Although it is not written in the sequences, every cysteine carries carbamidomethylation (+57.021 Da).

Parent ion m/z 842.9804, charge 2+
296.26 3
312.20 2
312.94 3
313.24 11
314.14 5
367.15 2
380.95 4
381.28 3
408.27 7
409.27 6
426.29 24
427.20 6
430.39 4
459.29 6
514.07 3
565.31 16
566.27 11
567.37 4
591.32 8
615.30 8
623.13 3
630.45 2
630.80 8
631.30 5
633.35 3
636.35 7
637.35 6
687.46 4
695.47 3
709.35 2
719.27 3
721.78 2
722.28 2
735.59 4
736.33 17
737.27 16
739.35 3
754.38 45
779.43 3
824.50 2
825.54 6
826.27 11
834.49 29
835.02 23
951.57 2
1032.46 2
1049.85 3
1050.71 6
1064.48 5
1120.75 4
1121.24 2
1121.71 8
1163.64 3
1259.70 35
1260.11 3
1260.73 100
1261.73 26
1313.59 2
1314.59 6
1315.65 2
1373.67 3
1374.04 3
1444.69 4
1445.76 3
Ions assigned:
* 1259.70 = y12
* 426.29 = b4
* 565.31 = y5
* 313.24 = b3
* 408.27 = b4-18
* 636.35 = y6
* 427.20 = b4 isotope
* 1120.75 = b11
* 296.26 = b3-17
* 695.47 = a7
* 630.45 = y12(2+)
Best match: QLAIPVTQVVAPGYTK
Certainty: 0.99
Elemental formula: C78H129N19O22 | Precursor error: -5.8 ppm | Intensity explained: 21% | Bond coverage: 4 of 15 | Protein match: J domain-containing protein (AB1Y20_000910, A0AB34K804) | Residues: 261-276 | Measured neutral mass: 1683.946 Da | Residues the ladder does not order: Q1-A3, P5-V10, P12-K16

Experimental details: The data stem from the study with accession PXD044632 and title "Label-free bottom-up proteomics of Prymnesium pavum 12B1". Origin (species): Prymnesium parvum. Experimental condition: strain: 12B1; material: lyophilized cell pellet; extract: tryptic peptides (urea/SDS lysate). Cleavage enzyme: trypsin. Note that the data were acquired on Orbitrap Fusion with CID fragmentation. Fragment tolerance: 0.5 m/z.